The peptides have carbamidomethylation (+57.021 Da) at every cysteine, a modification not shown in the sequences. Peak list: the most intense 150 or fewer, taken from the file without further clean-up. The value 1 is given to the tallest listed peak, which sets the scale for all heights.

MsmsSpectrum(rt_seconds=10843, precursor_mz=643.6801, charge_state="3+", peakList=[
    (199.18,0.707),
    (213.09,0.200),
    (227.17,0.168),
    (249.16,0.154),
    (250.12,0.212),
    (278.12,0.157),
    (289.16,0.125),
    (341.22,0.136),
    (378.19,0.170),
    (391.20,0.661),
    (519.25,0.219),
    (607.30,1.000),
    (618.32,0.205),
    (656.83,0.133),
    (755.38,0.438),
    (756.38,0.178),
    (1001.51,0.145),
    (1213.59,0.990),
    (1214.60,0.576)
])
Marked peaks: 289.16 [y3 +GGR] | 519.25 [y5 +TE] | 618.32 [y6 +V] | 755.38 [y7 +H] | 378.19 [y7++] | 1001.51 [y9 +FV] | 1213.59 [y11 +PD] | 607.30 [y11++] | 656.83 [y12++ +V] | 227.17 [b2 +LL] | 341.22 [b3 +N] | 199.18 [a2] | 213.09 [internal PD] | 250.12 [internal NY-CO] | 278.12 [internal NY] | 391.20 [internal LNY] | 756.38 [y7 M+1] | 1214.60 [y11 M+1]
Candidates, best first:
#1 LLNYIVPDFVHVTEGGR, 99%
Mods: none | Elemental formula: C89H137N23O25 | Mass error: +1.5 ppm | Bonds covered: 9 of 16 | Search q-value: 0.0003 | Order not shown by the fragments: Y4-I5, P7-D8, F9-V10, T13-E14, G15-R17

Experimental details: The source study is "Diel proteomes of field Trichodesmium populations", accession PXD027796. Sample conditions: organism: Trichodesmium; material: colonies of mixed morphology; setting: open ocean surface, subtropical Atlantic; extract: SDS protein extract, tryptic digest. The proteins had been digested by trypsin. Analysis was carried out on Q Exactive HF.